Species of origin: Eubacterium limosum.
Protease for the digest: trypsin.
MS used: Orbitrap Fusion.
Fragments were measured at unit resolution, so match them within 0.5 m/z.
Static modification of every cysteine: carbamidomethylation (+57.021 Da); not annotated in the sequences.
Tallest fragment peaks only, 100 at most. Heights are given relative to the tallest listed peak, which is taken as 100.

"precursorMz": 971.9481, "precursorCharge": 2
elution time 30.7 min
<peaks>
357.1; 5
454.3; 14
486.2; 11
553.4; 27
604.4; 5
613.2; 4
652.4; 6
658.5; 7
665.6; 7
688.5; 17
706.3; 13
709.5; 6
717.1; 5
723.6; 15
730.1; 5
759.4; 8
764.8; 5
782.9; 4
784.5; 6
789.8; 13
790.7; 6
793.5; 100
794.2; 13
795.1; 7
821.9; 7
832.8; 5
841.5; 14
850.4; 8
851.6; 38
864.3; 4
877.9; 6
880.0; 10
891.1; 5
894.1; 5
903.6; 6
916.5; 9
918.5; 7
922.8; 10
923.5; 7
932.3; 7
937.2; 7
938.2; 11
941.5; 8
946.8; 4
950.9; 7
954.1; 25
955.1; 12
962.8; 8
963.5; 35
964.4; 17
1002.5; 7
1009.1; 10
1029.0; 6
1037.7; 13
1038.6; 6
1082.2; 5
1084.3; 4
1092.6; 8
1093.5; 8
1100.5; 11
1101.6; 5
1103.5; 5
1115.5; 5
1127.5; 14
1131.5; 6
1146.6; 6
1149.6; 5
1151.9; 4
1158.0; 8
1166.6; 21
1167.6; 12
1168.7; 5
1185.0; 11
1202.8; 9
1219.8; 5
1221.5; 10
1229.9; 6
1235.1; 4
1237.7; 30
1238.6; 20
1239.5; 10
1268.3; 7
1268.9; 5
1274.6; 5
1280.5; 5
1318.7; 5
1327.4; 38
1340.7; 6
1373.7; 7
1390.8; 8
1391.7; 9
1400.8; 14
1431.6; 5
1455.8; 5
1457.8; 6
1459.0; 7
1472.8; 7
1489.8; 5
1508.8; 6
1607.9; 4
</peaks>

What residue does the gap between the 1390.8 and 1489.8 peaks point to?
The gap is 99.0, which matches valine (V), residue mass 99.1.

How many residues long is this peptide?
It has 19 residues.

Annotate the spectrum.
454.3,y(3)
486.2,b(5)
553.4,y(4)
652.4,y(5)
688.5,b(7)-H2O
706.3,b(7)
723.6,y(6)
759.4,b(8)-H2O
851.6,y(8)
922.8,y(9)
1037.7,y(10)
1038.6,y(10) isotope
1092.6,b(11)
1131.5,b(12)-H2O
1166.6,y(11)
1167.6,y(11) isotope
1219.8,y(12)-H2O
1237.7,y(12)
1238.6,y(12) isotope
1390.8,b(15)
1400.8,y(13)
1457.8,y(14)
1489.8,b(16)

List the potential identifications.
1) EIGADGYAEDAGAAVVFCK (confidence 99%)

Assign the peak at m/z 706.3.
m/z 706.3 corresponds to b(7), i.e. the first 7 residues (EIGADGY), charge 1+.

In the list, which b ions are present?
b5, b7, b11, b15 and b16.